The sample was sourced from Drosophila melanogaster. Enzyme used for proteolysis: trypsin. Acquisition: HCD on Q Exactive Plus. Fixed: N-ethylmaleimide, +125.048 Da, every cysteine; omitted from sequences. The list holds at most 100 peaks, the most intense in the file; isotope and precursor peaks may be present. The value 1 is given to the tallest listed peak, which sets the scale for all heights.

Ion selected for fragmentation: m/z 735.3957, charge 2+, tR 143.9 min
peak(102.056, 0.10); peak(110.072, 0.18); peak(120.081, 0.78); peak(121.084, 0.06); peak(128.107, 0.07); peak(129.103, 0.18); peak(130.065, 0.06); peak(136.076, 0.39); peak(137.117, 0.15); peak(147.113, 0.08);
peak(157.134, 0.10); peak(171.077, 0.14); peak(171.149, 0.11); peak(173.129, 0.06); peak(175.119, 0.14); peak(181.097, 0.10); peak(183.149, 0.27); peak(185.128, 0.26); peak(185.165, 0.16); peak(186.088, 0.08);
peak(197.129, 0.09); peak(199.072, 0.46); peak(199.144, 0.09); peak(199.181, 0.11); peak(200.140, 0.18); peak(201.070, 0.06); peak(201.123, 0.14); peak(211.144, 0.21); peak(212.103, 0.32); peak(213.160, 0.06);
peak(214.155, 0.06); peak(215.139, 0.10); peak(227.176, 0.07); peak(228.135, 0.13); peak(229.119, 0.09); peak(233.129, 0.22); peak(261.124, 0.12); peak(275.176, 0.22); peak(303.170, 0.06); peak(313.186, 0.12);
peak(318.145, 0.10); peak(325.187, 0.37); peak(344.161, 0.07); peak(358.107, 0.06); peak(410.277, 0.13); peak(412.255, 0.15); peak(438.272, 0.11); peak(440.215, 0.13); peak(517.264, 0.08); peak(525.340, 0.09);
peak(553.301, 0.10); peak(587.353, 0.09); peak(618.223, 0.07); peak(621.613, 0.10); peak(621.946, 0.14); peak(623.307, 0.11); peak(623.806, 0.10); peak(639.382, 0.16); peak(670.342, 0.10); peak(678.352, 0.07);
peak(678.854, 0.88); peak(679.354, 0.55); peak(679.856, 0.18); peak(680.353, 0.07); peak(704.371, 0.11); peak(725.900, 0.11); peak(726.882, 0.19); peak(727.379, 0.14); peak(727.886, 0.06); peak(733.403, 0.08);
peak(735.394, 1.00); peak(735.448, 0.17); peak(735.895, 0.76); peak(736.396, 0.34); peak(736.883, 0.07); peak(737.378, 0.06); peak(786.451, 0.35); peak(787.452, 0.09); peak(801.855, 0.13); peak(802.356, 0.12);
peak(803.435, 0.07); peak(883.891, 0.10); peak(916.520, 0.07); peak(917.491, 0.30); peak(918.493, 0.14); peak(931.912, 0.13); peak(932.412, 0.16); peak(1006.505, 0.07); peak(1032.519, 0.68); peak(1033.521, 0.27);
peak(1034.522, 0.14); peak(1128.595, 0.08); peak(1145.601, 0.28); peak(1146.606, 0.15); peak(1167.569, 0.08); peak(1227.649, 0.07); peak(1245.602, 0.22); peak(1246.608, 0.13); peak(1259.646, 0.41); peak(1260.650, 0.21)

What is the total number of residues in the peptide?
12 residues in total.

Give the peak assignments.
185.128 y1 +R(+10), 313.186 y2 +Q, 412.255 y3 +V, 525.340 y4 +L, 639.382 y5 +N, 786.451 y6 +F, 917.491 y7 +M, 1032.519 y8 +D, 1145.601 y9 +L, 1259.646 y10 +N, 678.854 y11++ +P, 211.144 b2 +LP, 325.187 b3 +N, 438.272 b4 +L, 553.301 b5 +D, 670.342 y11-NH3++, 183.149 a2, 410.277 a4, 726.882 p-NH3++, 735.394 p++, 185.165 int(LV-CO), 200.140 int(NL-CO), 201.123 int(LD-CO), 212.103 int(PN), 213.160 int(LV), 228.135 int(NL), 229.119 int(LD), 440.215 int(PNLD), 120.081 imm. F, 121.084 imm. F iso1, 679.354 y11++ iso1, 679.856 y11++ iso2, 680.353 y11++ iso3, 727.379 p-NH3++ iso1, 727.886 p-NH3++ iso2, 735.895 p++ iso1, 736.396 p++ iso2, 787.452 y6 iso1, 918.493 y7 iso1, 1033.521 y8 iso1, 1034.522 y8 iso2, 1146.606 y9 iso1, 1260.650 y10 iso1

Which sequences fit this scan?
{"LPNLDMFNLVQR(+10)": 0.99}

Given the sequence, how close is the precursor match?
Compared with the calculated m/z (735.3941), the error amounts to +2.2 ppm.

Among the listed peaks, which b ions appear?
b2, b3, b4 and b5.

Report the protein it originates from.
FI19410p1 (CG3033-RA, H5V8B2), residues 258 to 269 (shared; other genes: 1).

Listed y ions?
y1, y2, y3, y4, y5, y6, y7, y8, y9, y10 and y11.